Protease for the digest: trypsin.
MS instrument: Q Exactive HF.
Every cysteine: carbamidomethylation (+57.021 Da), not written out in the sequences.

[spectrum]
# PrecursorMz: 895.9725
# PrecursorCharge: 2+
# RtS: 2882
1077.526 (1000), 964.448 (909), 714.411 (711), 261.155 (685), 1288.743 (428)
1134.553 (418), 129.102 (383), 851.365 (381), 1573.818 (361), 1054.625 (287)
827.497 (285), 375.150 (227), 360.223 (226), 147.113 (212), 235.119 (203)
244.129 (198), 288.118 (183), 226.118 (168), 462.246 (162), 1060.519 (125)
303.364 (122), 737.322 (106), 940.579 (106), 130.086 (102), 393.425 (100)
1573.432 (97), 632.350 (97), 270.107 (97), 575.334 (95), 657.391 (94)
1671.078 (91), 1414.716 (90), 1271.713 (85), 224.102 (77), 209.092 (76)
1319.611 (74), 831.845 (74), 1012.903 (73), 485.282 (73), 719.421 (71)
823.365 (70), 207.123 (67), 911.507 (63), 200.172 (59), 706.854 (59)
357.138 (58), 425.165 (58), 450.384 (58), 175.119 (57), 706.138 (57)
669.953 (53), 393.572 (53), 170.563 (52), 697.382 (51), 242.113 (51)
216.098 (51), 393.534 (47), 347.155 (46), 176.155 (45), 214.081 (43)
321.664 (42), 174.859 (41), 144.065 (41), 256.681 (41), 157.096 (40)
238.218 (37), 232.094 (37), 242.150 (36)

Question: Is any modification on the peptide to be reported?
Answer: Yep: acetylation on the N-terminus.

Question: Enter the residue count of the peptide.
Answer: Number of residues: 17.

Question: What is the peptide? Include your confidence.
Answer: [Acetyl]-TSGSQPHNLIGPSLVNK
Confidence: confident

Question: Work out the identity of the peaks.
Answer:
147.113 y1 +K
261.155 y2 +N
360.223 y3 +V
657.391 y6 +PSL
714.411 y7 +G
827.497 y8 +I
940.579 y9 +L
1054.625 y10 +N
1288.743 y12 +PH
144.065 b1 +[Acetyl]-T
288.118 b3 +SG
375.150 b4 +S
737.322 b7 +QPH
851.365 b8 +N
964.448 b9 +L
1077.526 b10 +I
1134.553 b11 +G
129.102 y1-H2O
130.086 y1-NH3
244.129 y2-NH3
697.382 y7-NH3
1271.713 y12-NH3
270.107 b3-H2O
357.138 b4-H2O
347.155 a4
823.365 a8
207.123 int PH-CO
214.081 int SGS-H2O
216.098 int SQ
224.102 int GPS-H2O
226.118 int QP
232.094 int SGS
235.119 int PH
242.113 int GPS
462.246 int PHNL
632.350 int PHNLIG

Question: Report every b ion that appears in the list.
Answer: b1, b3, b4, b7, b8, b9, b10 and b11.

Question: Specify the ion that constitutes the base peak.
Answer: m/z: 1077.526 | Ion: b10 | Description: the first 10 residues (TSGSQPHNLI), charge 1+

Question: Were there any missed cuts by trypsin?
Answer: The peptide contains none.

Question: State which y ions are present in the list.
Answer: y1, y2, y3, y6, y7, y8, y9, y10 and y12.